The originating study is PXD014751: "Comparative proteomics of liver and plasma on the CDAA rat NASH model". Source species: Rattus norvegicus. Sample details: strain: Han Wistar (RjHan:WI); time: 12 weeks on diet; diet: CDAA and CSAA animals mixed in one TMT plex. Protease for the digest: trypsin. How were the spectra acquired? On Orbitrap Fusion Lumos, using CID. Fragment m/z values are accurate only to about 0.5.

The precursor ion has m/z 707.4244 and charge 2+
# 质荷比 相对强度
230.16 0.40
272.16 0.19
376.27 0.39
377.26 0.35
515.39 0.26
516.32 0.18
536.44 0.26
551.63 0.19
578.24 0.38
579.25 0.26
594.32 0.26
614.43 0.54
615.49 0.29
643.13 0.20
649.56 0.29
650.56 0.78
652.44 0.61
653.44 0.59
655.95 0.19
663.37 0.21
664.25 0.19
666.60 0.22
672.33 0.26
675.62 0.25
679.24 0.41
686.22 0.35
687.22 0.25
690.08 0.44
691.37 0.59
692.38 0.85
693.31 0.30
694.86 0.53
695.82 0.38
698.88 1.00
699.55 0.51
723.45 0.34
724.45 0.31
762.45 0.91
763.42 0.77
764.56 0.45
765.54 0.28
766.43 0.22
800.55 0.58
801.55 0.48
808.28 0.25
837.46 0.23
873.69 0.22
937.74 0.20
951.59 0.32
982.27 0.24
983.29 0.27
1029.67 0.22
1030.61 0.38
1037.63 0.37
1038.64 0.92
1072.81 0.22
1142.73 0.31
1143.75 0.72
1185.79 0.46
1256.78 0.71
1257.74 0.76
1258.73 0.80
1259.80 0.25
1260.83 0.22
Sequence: [TMT6plex]-FSNLAPLGIPR
Posterior probability: 0.99
Modifications: a TMT 6/10/11-plex tag on the N-terminus | Formula: C63[13C]4H109N16[15N]O16 | Calculated mass: 1412.8343 Da | Precursor error: -0.0 ppm | Share of listed intensity explained: 16% | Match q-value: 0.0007
Marked peaks: 762.45 b5, 652.44 y6, 691.37 b4, 578.24 b3, 1037.63 y10, 723.45 y7, 1142.73 b9, 1029.67 b8, 663.37 a4, 272.16 y2